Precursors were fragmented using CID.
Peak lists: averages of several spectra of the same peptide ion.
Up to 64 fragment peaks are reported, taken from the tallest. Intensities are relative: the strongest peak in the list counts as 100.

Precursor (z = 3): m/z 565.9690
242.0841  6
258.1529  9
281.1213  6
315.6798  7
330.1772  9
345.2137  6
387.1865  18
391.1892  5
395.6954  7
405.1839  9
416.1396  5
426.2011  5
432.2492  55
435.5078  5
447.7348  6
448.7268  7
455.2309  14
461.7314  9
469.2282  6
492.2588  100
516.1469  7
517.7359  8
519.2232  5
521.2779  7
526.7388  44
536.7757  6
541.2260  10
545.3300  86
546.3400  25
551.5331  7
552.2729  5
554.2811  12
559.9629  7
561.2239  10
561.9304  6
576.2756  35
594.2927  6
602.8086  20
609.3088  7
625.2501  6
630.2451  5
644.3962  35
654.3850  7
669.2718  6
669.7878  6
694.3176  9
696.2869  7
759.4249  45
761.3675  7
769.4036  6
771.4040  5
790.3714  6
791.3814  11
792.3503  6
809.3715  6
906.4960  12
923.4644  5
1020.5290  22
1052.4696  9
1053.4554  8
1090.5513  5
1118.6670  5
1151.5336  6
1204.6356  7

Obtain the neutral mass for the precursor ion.
1694.885 Da. Working: subtract the proton mass 1.00728 from the m/z, then multiply by 3.

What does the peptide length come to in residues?
Number of residues: 15.

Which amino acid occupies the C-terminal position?
It is arginine (R).

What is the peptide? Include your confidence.
TRPHPSNFDVLSVAR
Match confidence: 0.99

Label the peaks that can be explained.
258.15 [b2] | 345.21 [y3] | 387.19 [b7-NH3 2+] | 395.70 [b7 2+] | 432.25 [y4] | 469.23 [b8 2+] | 492.26 [b4] | 517.74 [b9-H2O 2+] | 526.74 [b9 2+] | 545.33 [y5] | 546.34 [y5 iso1] | 554.28 [y10 2+] | 559.96 [p-H2O 3+] | 561.22 [internal PSNFD] | 576.28 [b10 2+] | 594.29 [y11-NH3 2+] | 602.81 [y11 2+] | 644.40 [y6] | 759.42 [y7] | 761.37 [b14 2+] | 790.37 [b7] | 906.50 [y8] | 1020.53 [y9] | 1052.47 [b9] | 1053.46 [b9 iso1] | 1090.55 [y10-NH3] | 1151.53 [b10] | 1204.64 [y11]